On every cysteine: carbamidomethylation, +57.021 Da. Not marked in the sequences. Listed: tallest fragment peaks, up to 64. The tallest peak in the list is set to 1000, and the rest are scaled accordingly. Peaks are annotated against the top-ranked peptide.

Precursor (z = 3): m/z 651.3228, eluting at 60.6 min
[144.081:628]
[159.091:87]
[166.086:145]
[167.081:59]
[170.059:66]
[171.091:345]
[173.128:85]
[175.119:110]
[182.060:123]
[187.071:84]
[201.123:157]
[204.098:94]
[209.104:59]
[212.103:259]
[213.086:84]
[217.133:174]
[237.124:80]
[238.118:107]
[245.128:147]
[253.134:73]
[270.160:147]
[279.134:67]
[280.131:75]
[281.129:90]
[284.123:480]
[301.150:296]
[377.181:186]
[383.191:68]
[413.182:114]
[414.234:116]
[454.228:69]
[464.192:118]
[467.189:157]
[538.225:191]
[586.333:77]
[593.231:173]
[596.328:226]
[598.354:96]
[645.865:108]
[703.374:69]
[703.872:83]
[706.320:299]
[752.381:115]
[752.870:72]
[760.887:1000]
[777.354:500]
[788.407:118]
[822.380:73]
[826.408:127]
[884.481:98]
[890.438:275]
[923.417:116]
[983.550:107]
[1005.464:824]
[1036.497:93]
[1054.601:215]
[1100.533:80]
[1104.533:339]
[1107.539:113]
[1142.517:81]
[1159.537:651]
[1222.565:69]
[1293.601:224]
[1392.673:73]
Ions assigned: 204.098 = y2; 301.150 = y3; 414.234 = b4; 598.354 = b6; 884.481 = b9; 983.550 = b10; 596.328 = b12^2; 645.865 = b13^2; 703.374 = b14^2; 760.887 = b15^2; 826.408 = b16^2; 187.071 = y2-17; 284.123 = y3-17; 752.381 = b15-17^2; 467.189 = HVDD internal; 703.872 = b14^2 M+1
Candidate: KVADALTNAVAHVDDMPNA
Probability correct: 0.99
Explained intensity: 28%; Backbone bonds with an ion: 10 of 18; Protein match: Hemoglobin subunit alpha (HBA1, P69905); Location: 62-80

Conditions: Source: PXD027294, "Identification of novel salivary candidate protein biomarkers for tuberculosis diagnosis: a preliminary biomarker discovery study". Source organism: Homo sapiens. Experimental condition: material: saliva. Proteins were cut into peptides with trypsin. Run on Q Exactive, fragmented with HCD.